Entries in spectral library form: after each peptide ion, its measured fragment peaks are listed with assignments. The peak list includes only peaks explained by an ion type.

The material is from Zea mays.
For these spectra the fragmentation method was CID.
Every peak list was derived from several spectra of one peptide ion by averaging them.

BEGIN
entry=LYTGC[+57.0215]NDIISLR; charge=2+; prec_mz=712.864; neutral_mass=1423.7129
| m/z | Intensität | Zuordnung |
| :-: | :-: | :-: |
| 1311.640 | 7.9 | y_11 |
| 1148.561 | 100.0 | y_10 |
| 1131.550 | 8.8 | y_10-NH3 |
| 1130.559 | 5.9 | y_10-H2O |
| 1050.499 | 8.3 | b_9 |
| 1047.512 | 87.4 | y_9 |
| 1030.490 | 4.8 | y_9-NH3 |
| 990.496 | 43.9 | y_8 |
| 937.399 | 12.0 | b_8 |
| 920.378 | 9.8 | b_8-NH3 |
| 919.384 | 5.4 | b_8-H2O |
| 830.463 | 63.2 | y_7 |
| 824.324 | 5.3 | b_7 |
| 813.437 | 4.6 | y_7-NH3 |
| 807.304 | 8.4 | b_7-NH3 |
| 716.422 | 41.2 | y_6 |
| 709.288 | 7.0 | b_6 |
| 703.849 | 51.2 | prec-H2O++ |
| 656.312 | 37.8 | y_11++ |
| 647.310 | 26.0 | y_11-H2O++ |
| 601.397 | 38.4 | y_5 |
| 574.785 | 52.0 | y_10++ |
| 566.273 | 8.6 | y_10-NH3++ |
| 565.779 | 8.6 | y_10-H2O++ |
| 524.258 | 8.1 | y_9++ |
| 495.750 | 16.1 | y_8++ |
| 488.311 | 60.6 | y_4 |
| 487.242 | 4.2 | y_8-NH3++ |
| 435.217 | 4.1 | b_4 |
| 378.200 | 13.5 | b_3 |
| 375.231 | 60.6 | y_3 |
| 319.100 | 5.7 | internal TGC[+57.0215] |
| 288.202 | 15.3 | y_2 |
| 277.151 | 19.0 | b_2 |
| 249.157 | 43.0 | a_2 |
END
Chance of being right: 99%

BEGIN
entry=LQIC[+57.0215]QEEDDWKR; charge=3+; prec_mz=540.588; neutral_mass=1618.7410
| m/z | Intensität | Zuordnung |
| :-: | :-: | :-: |
| 1265.502 | 13.0 | y_9 |
| 1105.476 | 36.5 | y_8 |
| 1088.454 | 17.6 | y_8-NH3 |
| 1087.464 | 9.0 | y_8-H2O |
| 977.418 | 55.5 | y_7 |
| 848.377 | 48.2 | y_6 |
| 753.830 | 26.7 | y_11++ |
| 745.314 | 72.3 | y_11-NH3++ |
| 744.821 | 23.5 | y_11-H2O++ |
| 719.336 | 50.3 | y_5 |
| 689.796 | 100.0 | y_10++ |
| 633.255 | 93.9 | y_9++ |
| 624.744 | 17.1 | y_9-NH3++ |
| 604.311 | 33.4 | y_4 |
| 553.244 | 20.2 | y_8++ |
| 544.728 | 27.3 | y_8-NH3++ |
| 544.234 | 14.7 | y_8-H2O++ |
| 515.257 | 8.8 | b_4 |
| 489.284 | 27.9 | y_3 |
| 242.146 | 22.3 | b_2 |
END
Chance of being right: 99%

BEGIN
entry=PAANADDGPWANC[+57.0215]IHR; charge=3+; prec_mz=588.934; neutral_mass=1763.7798
| m/z | Intensität | Zuordnung |
| :-: | :-: | :-: |
| 1110.503 | 20.1 | y_9 |
| 1053.495 | 13.9 | y_8 |
| 995.405 | 15.1 | b_10 |
| 967.423 | 12.7 | a_10 |
| 957.432 | 16.0 | y_7 isotope |
| 956.443 | 43.8 | y_7 |
| 834.355 | 20.0 | y_15++ |
| 798.840 | 20.7 | y_14++ |
| 790.331 | 11.1 | y_14-NH3++ |
| 770.359 | 100.0 | y_6 |
| 763.818 | 16.6 | y_13++ isotope |
| 763.325 | 15.1 | y_13++ |
| 712.281 | 69.3 | b_8 |
| 699.326 | 83.8 | y_5 |
| 695.251 | 23.4 | b_8-NH3 |
| 694.265 | 13.3 | b_8-H2O |
| 670.784 | 15.9 | y_11++ |
| 655.261 | 20.8 | b_7 |
| 585.285 | 30.2 | y_4 |
| 583.250 | 15.5 | prec-NH3+++ |
| 547.249 | 14.1 | y_9-NH3++ |
| 540.240 | 15.8 | b_6 |
| 425.251 | 20.7 | y_3 |
END
Chance of being right: 99%

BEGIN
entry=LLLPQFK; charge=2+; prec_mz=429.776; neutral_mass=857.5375
| m/z | Intensität | Zuordnung |
| :-: | :-: | :-: |
| 745.458 | 14.9 | y_6 |
| 632.369 | 48.2 | y_5 |
| 519.283 | 100.0 | y_4 |
| 502.257 | 2.7 | y_4-NH3 |
| 486.267 | 2.2 | internal LPQF |
| 422.234 | 5.1 | y_3 |
| 405.205 | 3.9 | y_3-NH3 |
| 404.224 | 6.3 | y_3-H2O |
| 373.178 | 11.6 | internal PQF |
| 294.178 | 10.7 | y_2 |
| 276.168 | 2.8 | y_2-H2O |
| 227.169 | 3.4 | b_2 |
END
Chance of being right: 99%